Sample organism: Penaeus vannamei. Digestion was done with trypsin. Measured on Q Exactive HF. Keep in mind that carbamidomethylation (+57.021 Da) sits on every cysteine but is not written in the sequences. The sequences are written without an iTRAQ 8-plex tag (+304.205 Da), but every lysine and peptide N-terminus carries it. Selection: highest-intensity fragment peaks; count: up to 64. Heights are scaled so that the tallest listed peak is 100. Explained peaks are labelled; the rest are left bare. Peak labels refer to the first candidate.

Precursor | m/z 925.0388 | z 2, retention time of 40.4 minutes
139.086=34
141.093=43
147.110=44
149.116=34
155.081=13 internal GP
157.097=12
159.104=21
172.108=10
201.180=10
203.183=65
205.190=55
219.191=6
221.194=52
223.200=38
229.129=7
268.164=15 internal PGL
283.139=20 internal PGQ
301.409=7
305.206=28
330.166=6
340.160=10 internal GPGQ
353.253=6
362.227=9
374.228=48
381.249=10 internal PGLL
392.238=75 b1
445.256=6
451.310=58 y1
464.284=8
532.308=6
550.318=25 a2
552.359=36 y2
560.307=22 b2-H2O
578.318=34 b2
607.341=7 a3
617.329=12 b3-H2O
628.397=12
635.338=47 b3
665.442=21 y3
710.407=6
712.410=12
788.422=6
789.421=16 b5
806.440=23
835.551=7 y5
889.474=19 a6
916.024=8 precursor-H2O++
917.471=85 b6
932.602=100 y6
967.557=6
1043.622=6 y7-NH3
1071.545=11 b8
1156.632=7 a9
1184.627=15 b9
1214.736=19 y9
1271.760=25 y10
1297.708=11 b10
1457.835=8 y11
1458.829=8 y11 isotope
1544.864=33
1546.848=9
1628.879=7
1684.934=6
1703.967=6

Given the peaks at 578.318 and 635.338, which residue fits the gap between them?
The residue mass of glycine (G) is 57.021, which matches the gap of 57.020.

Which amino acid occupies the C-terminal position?
K = lysine.

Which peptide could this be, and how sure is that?
SWGPGQPGLLTK (very strong)

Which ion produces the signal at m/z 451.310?
The ion observed at m/z 451.310 is y1. It represents the last residue (K), charge 1+.

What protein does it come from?
beta-N-acetylhexosaminidase (C7M84_009892, A0A423T5V8), residues 272 to 283.